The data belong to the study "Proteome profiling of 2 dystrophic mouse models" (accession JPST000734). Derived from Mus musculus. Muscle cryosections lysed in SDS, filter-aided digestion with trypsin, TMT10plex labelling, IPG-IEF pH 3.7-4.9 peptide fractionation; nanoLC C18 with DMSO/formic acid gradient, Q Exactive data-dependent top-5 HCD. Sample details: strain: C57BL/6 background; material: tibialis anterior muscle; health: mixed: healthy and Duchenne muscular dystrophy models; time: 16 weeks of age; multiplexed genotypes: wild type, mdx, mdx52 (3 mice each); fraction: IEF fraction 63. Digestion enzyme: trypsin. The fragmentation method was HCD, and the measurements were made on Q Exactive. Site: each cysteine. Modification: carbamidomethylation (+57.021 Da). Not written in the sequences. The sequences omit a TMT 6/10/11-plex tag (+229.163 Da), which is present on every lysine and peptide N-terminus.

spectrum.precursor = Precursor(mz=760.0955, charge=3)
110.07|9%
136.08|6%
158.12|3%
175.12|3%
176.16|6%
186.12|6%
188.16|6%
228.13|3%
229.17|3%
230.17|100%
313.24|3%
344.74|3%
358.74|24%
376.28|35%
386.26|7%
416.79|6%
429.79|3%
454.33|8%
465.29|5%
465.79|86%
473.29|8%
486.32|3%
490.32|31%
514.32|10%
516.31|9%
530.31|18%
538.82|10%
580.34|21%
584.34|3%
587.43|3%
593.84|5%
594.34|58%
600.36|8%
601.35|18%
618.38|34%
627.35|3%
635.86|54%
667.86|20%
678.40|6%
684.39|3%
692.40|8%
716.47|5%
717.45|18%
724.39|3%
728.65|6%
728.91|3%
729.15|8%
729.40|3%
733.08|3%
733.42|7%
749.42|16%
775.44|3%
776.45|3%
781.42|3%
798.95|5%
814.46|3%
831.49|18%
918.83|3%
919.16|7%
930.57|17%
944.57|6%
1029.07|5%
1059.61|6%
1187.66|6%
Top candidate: KEVDEQM(+15.99)LNVQNK (high, 99%)
Chemical formula: C89[13C]12H171N22[15N]3O31S
Theoretical neutral mass: 2277.2607 Da
Matched intensity: 65%
Bonds covered: 11 of 12
Annotated peaks: 228.13 [LN internal] | 230.17 [tag ion] | 358.74 [b(2)^2] | 376.28 [y(1)] | 465.79 [b(4)^2] | 473.29 [y(2)-NH3] | 490.32 [y(2)] | 530.31 [b(5)^2] | 587.43 [b(1)] | 594.34 [b(6)^2] | 600.36 [y(3)-H2O] | 601.35 [y(3)-NH3] | 618.38 [y(3)] | 667.86 [b(7)^2] | 716.47 [b(2)] | 717.45 [y(4)] | 724.39 [b(8)^2] | 781.42 [b(9)^2] | 814.46 [y(5)-NH3] | 831.49 [y(5)] | 930.57 [b(4)] | 944.57 [y(6)] | 1059.61 [b(5)] | 1187.66 [b(6)]